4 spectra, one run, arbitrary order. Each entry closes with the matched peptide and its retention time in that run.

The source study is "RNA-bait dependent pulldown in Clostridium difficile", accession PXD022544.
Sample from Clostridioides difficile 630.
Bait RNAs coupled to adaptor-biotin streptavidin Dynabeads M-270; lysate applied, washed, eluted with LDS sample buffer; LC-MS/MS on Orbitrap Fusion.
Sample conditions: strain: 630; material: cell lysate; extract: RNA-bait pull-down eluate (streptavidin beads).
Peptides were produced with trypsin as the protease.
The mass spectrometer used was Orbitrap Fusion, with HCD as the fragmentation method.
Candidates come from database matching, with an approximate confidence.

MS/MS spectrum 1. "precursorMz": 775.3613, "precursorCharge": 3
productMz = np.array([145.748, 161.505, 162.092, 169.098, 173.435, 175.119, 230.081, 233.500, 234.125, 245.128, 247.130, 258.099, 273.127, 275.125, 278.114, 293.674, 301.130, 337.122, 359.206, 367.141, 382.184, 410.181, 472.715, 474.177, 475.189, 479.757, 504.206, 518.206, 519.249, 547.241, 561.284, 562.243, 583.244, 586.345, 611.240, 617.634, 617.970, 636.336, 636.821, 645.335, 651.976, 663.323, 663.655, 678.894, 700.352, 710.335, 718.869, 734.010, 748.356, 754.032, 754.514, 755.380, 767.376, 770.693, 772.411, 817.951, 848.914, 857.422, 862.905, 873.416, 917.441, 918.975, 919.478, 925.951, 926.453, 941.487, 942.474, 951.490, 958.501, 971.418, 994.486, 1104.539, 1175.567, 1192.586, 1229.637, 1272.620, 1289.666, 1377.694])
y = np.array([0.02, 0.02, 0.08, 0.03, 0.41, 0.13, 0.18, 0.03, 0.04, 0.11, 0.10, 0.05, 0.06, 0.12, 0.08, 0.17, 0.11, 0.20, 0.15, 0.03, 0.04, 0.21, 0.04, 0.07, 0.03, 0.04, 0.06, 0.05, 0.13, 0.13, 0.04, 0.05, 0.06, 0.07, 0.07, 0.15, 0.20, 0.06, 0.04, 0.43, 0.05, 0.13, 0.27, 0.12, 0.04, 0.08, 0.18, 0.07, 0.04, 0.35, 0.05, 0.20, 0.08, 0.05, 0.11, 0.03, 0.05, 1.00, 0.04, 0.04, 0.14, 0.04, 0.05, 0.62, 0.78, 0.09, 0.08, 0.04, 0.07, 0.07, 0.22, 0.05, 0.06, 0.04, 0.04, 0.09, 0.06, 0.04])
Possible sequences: {"[+26.0157]-YM[+15.9949]HHYNFPAYSVGEARPSR": "highly likely"}
Annotation:
  162.09 a1
  169.10 internal-PA
  175.12 y1
  245.13 y2-NH3
  247.13 internal-HH-CO
  275.13 internal-HH
  278.11 internal-YN
  293.67 y5 2+
  301.13 internal-HY
  337.12 b2
  359.21 y3
  410.18 b3-CH4SO
  474.18 b3
  479.76 y9 2+
  518.21 b7 2+
  547.24 b4-CH4SO
  561.28 y10 2+
  562.24 internal-HYNF
  583.24 a4
  586.35 y5
  611.24 b4
  617.63 y16 3+
  617.97 y16 3+ isotope
  636.34 y12-H2O 2+
  636.82 y12-NH3 2+
  645.34 y12 2+
  663.32 y17 3+
  663.66 y17 3+ isotope
  718.87 y13 2+
  754.03 precursor-CH4SO 3+
  755.38 y7-NH3
  767.38 y14-NH3 2+
  772.41 y7
  848.91 y15-NH3 2+
  857.42 y15 2+
  917.44 y16-NH3 2+
  925.95 y16 2+
  926.45 y16 2+ isotope
  941.49 y9-NH3
  958.50 y9
  971.42 b7-CH4SO
  994.49 y17 2+
  1104.54 y10-NH3
  1175.57 y11-NH3
  1192.59 y11
  1272.62 y12-NH3
  1289.67 y12
RT (min): 25.0

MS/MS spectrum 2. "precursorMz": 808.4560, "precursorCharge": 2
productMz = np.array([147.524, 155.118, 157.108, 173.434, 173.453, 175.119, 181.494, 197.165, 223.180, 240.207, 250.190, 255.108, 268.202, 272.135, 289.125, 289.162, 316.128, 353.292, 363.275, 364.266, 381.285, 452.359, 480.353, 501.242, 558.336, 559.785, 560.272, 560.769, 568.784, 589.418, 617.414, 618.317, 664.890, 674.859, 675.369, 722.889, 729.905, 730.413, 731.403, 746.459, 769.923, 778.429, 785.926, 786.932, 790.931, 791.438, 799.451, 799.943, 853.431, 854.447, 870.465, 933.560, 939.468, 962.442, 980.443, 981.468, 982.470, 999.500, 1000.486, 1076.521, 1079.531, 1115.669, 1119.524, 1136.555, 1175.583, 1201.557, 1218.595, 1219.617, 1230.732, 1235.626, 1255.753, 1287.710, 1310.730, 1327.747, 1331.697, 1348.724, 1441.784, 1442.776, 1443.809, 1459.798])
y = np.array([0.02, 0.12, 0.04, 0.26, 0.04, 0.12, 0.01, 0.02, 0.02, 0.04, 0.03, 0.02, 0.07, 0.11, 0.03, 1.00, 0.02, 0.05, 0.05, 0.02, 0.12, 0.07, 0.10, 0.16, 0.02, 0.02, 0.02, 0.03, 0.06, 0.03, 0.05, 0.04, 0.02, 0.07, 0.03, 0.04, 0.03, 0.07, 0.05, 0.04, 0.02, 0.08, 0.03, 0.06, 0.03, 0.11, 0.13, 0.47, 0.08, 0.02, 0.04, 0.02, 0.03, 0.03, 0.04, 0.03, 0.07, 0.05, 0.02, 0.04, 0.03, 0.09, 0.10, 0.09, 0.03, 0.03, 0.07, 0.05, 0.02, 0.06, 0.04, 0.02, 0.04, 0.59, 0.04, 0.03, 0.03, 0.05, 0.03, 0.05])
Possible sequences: {"[+26.0157]-KLIVHENVRPDNR": "highly likely"}
Annotation:
  155.12 b1
  157.11 y1-H2O
  175.12 y1
  240.21 a2
  250.19 b2-H2O
  268.20 b2
  272.14 y2-NH3
  289.16 y2
  353.29 a3
  363.28 b3-H2O
  381.29 b3
  452.36 a4
  480.35 b4
  501.24 y4
  558.34 b9 2+
  560.27 y9-NH3 2+
  560.77 y9-NH3 2+ isotope
  568.78 y9 2+
  589.42 a5
  617.41 b5
  618.32 y10 2+
  674.86 y11 2+
  722.89 y12-NH3 2+
  731.40 y12 2+
  746.46 b6
  799.45 precursor-H2O 2+
  799.94 precursor-NH3 2+
  853.43 y7-NH3
  982.47 y8-NH3
  999.50 y8
  1115.67 b9
  1119.52 y9-NH3
  1136.56 y9
  1218.60 y10-NH3
  1235.63 y10
  1310.73 b11-NH3
  1327.75 b11
  1441.78 b12
  1442.78 b12 isotope
RT (min): 21.8

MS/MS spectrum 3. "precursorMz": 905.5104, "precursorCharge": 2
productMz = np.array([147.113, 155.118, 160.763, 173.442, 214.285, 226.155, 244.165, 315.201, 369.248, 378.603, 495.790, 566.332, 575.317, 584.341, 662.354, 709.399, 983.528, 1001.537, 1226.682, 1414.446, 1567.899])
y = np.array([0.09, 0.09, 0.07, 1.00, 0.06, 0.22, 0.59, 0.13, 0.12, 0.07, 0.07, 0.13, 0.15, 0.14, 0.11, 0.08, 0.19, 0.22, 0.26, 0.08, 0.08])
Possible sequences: {"[+26.0157]-KTISQPKPELSPYAPK": "highly likely"}
Annotation:
  147.11 y1
  155.12 b1
  226.16 y2-H2O
  244.17 y2
  315.20 y3
  369.25 b3
  566.33 b5-H2O
  575.32 y5
  584.34 b5
  662.35 y6
  983.53 y9-H2O
  1001.54 y9
  1226.68 y11
RT (min): 23.1

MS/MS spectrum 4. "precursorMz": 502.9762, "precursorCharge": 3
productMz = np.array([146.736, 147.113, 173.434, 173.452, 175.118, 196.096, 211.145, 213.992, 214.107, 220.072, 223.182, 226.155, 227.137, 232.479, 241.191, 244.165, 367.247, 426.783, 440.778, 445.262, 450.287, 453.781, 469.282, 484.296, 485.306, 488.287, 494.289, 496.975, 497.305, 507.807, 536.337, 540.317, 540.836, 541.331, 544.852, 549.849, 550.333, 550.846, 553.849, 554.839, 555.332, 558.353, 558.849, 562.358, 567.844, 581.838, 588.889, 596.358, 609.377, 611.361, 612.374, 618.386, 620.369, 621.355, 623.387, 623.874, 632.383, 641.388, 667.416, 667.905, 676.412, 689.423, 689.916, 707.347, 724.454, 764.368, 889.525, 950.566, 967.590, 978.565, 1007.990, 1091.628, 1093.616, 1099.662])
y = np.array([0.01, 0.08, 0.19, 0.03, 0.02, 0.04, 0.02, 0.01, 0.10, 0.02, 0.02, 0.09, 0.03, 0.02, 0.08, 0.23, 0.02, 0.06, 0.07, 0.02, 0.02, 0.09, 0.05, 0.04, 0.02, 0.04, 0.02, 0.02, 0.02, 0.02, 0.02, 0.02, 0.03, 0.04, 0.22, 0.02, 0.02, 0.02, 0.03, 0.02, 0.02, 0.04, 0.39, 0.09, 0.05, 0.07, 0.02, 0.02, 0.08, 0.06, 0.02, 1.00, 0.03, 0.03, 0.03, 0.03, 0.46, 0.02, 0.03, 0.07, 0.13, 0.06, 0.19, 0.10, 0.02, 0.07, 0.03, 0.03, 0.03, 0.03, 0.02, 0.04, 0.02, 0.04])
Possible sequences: {"[+42.0106]-LIDRPIRPLFPK": "highly likely"}
Annotation:
  147.11 y1
  226.16 y2-H2O
  227.14 y2-NH3
  241.19 a2
  244.17 y2
  367.25 internal-RPI
  445.26 b7-NH3 2+
  453.78 b7 2+
  496.98 precursor-H2O 3+
  497.31 precursor-NH3 3+
  540.32 b4
  549.85 b9-H2O 2+
  550.33 b9-NH3 2+
  553.85 y9-NH3 2+
  558.85 b9 2+
  562.36 y9 2+
  611.36 y10-NH3 2+
  623.87 b10-NH3 2+
  632.38 b10 2+
  667.42 y11-H2O 2+
  667.91 y11-NH3 2+
  676.41 y11 2+
  724.45 internal-PIRPLF
  889.53 b7-NH3
  1099.66 b9-NH3
RT (min): 29.9